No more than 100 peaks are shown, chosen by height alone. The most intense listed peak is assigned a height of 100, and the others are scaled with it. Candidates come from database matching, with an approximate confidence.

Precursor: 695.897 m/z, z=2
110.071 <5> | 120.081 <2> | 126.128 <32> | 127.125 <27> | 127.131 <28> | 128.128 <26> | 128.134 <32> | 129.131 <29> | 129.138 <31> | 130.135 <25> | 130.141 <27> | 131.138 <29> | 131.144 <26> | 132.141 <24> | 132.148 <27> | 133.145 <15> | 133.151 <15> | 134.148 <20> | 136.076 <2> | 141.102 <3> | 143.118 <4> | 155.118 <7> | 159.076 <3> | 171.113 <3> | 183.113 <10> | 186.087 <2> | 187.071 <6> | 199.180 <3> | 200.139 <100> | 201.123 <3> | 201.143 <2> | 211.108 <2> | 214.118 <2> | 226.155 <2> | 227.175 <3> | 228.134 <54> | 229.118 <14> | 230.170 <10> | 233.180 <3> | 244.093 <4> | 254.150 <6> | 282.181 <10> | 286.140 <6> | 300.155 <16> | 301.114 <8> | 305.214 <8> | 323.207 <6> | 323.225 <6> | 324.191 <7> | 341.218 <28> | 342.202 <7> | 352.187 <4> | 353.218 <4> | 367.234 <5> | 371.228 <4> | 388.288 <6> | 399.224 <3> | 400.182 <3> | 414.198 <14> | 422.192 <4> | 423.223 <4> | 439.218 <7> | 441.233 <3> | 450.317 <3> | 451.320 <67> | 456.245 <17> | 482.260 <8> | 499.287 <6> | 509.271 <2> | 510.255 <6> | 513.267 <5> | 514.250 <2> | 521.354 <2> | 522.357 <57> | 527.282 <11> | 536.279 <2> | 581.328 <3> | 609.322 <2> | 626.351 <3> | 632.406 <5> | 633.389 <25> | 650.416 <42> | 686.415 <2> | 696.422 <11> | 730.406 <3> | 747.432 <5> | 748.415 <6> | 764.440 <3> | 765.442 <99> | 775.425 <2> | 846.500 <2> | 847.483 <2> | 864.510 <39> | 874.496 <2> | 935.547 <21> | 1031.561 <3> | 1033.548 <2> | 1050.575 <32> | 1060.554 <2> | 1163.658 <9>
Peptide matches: {"NLLDAVDQAK[TMTpro]": "99%"}
Elemental formula: C54[13C]7H104N14[15N]2O20
Backbone bonds with an ion: 8 of 9
From protein: Protein-tyrosine kinase 2-beta (Ptk2b, P70600)
Observed mass: 1389.779 Da
Order not fixed by the main ion series: N1-L2
Interpreted peaks: y1+ 451.32; y2+ 522.36; y3+ 650.42; y4+ 765.44; y5+ 864.51; y6+ 935.55; y7+ 1050.58; y8+ 1163.66; b2+ 228.13; b3+ 341.22; b4+ 456.25; b5+ 527.28; b6+ 626.35; y3-H2O+ 632.41; y3-NH3+ 633.39; y4-H2O+ 747.43; y4-NH3+ 748.42; y5-H2O+ 846.50; y5-NH3+ 847.48; y7-NH3+ 1033.55; b2-NH3+ 211.11; b3-H2O+ 323.21; b3-NH3+ 324.19; b4-NH3+ 439.22; b5-H2O+ 509.27; b5-NH3+ 510.26; b6-NH3+ 609.32; a2+ 200.14; a5+ 499.29; int. AV-CO 143.12; int. DA-CO 159.08; int. AV 171.11; int. DA 187.07; int. LL-CO 199.18; int. LD-CO 201.12; int. LL 227.18; int. LD 229.12; int. DQ 244.09; int. DAV 286.14; int. LDA 300.16; int. LLD 342.20; int. LDAV 399.22; int. AVDQ 414.20; intact tag 305.21; reporter ion 126.13; reporter ion 127.13; reporter ion 127.13; reporter ion 128.13; reporter ion 128.13; reporter ion 129.13; reporter ion 129.14; reporter ion 130.14; reporter ion 130.14; reporter ion 131.14; reporter ion 131.14; reporter ion 132.14; reporter ion 132.15; reporter ion 133.15; reporter ion 133.15; reporter ion 134.15; a2+ isotope 201.14

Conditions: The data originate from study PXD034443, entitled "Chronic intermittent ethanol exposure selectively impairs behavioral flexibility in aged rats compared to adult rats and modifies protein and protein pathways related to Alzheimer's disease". Species: Rattus norvegicus. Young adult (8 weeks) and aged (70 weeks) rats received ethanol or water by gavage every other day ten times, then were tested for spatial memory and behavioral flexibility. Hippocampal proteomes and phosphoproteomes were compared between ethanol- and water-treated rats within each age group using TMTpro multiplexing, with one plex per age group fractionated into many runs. Conditions of this sample: material: hippocampus; time: young adult (8 weeks old at start); tmt mix: ethanol gavage and water gavage rats; fraction: 16. The peptides result from digestion with trypsin. The instrument in this experiment was Q Exactive HF.